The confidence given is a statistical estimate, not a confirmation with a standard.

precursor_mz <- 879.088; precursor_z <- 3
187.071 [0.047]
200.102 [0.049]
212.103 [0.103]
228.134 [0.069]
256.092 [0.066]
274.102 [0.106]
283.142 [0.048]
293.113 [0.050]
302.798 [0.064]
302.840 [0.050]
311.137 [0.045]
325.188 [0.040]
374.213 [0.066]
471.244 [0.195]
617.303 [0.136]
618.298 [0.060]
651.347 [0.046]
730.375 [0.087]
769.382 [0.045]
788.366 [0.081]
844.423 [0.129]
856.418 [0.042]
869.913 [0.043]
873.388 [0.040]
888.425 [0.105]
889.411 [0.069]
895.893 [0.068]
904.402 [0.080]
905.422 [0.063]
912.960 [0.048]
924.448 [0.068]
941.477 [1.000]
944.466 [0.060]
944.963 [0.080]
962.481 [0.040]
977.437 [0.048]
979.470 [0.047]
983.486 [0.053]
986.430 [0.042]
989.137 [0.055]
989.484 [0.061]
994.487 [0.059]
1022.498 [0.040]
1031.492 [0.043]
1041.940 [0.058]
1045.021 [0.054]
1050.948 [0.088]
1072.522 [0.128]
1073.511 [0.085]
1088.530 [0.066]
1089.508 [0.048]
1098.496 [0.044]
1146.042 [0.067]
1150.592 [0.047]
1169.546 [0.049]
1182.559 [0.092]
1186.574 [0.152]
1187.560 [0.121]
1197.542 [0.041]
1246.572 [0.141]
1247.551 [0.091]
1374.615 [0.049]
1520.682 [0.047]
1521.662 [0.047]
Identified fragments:
905.422	y6
1246.572	y9
788.366	y13++
888.425	y15++
944.963	y16++
994.487	y17++
1045.021	y18++
1088.530	y19++
1146.042	y20++
274.102	b3
1182.559	y9-CH4SO
856.418	y15-CH4SO++
912.960	y16-CH4SO++
256.092	b3-H2O
873.388	parent-NH3+++
Putative IDs:
  ASDADSTVLSIGGSKPEDM[Oxidation]LWFHR (confidence 90%)
Modifications: oxidation on M19; Molecular formula: C114H175N31O39S; Calculated monoisotopic mass: 2634.2384 Da; Explained intensity: 21%; Bonds covered: 10 of 23; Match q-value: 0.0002; Source protein: HECT domain E3 ubiquitin protein ligase 4 (Hectd4, E9Q2E4); Position in protein: 3334-3357

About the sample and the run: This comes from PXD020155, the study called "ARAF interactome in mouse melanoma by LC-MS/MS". Species of origin: Mus musculus. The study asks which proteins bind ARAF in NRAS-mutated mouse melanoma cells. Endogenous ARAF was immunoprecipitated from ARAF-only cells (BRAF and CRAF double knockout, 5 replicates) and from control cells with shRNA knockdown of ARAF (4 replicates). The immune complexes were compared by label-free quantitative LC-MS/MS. Proteins were proteolysed with trypsin. The spectra come from Q Exactive HF-X, and fragmentation was by HCD.